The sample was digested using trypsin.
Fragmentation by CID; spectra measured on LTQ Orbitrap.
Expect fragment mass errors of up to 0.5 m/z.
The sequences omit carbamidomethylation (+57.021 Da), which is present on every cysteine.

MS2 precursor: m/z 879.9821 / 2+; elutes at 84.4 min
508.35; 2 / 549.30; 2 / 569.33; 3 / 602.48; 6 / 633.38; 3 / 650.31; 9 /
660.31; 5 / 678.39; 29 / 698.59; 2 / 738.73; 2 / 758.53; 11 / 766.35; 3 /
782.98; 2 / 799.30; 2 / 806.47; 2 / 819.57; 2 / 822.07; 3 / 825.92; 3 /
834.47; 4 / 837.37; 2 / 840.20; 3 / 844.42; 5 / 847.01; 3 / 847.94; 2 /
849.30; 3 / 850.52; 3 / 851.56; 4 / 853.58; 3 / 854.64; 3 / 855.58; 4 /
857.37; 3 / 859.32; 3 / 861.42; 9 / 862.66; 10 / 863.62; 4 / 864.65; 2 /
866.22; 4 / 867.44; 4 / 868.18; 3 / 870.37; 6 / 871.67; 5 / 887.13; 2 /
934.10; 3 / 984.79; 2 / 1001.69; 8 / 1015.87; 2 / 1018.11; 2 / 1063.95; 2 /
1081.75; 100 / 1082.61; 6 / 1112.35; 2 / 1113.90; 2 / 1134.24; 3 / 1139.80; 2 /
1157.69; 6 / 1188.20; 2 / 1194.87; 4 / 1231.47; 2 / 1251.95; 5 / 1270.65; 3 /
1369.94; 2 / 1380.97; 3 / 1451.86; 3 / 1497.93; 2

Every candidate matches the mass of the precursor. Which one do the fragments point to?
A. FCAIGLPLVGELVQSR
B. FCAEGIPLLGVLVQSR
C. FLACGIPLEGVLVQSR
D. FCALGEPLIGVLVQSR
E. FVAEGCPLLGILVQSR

Candidate B: FCAEGIPLLGVLVQSR.

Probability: 99%
Peak assignments:
m/z 1081.75: y10
m/z 678.39: b6
m/z 758.53: y7
m/z 650.31: a6
m/z 1001.69: b9
m/z 1082.61: y10 13C
m/z 1157.69: b11
m/z 602.48: y5
m/z 1251.95: y12
m/z 660.31: b6-H2O
m/z 871.67: y8
m/z 1194.87: y11
m/z 853.58: y8-H2O
m/z 1451.86: y14
m/z 1380.97: y13
m/z 984.79: y9
m/z 1497.93: b14
m/z 1369.94: b13
m/z 508.35: b4